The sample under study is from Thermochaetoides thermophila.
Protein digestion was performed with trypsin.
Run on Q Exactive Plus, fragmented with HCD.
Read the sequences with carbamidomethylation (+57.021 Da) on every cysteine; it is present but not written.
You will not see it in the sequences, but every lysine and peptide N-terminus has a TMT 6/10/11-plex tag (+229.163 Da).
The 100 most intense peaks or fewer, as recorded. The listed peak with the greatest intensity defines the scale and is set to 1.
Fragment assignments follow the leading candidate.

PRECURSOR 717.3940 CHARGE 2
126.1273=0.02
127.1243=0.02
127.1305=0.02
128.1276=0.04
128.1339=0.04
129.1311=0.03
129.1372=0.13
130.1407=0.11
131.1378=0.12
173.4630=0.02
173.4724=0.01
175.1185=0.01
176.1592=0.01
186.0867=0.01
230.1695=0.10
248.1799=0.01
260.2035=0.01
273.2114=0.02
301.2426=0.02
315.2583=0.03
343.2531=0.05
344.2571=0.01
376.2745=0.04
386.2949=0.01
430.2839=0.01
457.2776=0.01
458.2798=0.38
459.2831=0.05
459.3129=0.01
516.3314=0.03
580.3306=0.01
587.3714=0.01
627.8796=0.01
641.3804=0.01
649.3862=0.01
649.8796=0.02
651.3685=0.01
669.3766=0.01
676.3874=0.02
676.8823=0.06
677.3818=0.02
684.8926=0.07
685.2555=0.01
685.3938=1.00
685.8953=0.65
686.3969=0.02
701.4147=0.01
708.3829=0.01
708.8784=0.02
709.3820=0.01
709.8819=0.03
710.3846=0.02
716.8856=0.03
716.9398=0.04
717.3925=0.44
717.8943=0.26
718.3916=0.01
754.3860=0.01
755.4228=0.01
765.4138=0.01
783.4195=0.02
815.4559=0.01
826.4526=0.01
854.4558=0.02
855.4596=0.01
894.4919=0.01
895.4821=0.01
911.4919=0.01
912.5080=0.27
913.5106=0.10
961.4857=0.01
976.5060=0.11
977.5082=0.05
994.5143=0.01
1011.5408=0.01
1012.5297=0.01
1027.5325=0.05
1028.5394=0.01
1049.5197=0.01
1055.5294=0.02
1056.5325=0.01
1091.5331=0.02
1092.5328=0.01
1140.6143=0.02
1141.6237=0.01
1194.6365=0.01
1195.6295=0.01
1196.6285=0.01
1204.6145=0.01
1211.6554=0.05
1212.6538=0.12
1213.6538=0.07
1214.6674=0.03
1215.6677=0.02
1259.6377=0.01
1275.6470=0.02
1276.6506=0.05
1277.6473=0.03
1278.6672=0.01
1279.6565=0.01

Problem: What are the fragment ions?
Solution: y1 376.27, y3 580.33, y4 651.37, y5 765.41, y7 976.51, y8 1091.53, b1 343.25, b2 458.28, b4 669.38, b5 783.42, b6 854.46, y2-CH4SO 459.31, y3-CH4SO 516.33, y4-CH4SO 587.37, y5-CH4SO 701.41, y6-CH4SO 815.46, y7-CH4SO 912.51, y8-CH4SO 1027.53, b8-CH4SO 994.51, a1 315.26, a2 430.28, a4 641.38, a5 755.42, p-CH4SO 2+ 685.39, p-H2O 2+ 708.38, p-NH3 2+ 708.88, p 2+ 717.39, tag ion 230.17, reporter ion 126.13, reporter ion 127.12, reporter ion 127.13, reporter ion 128.13, reporter ion 128.13, reporter ion 129.13, reporter ion 129.14, reporter ion 130.14, reporter ion 131.14, b1 iso1 344.26, b2 iso1 459.28, p-CH4SO 2+ iso1 685.90, p-CH4SO 2+ iso2 686.40, p-NH3 2+ iso1 709.38, p 2+ iso1 717.89, p 2+ iso2 718.39, b6 iso1 855.46, y7-CH4SO iso1 913.51, y7 iso1 977.51, y8-CH4SO iso1 1028.54, y8 iso1 1092.53

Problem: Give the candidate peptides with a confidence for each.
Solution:
1. LDPNNAGM[+15.9949]K, probability 99%

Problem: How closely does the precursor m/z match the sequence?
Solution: theoretical_mz=717.3948; error=-1.1 ppm.

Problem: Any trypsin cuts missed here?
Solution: None.

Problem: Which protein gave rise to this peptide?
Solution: Putative heat shock protein (CTHT_0055270, G0SBY8, Chaetomium thermophilum), residues 101 to 109.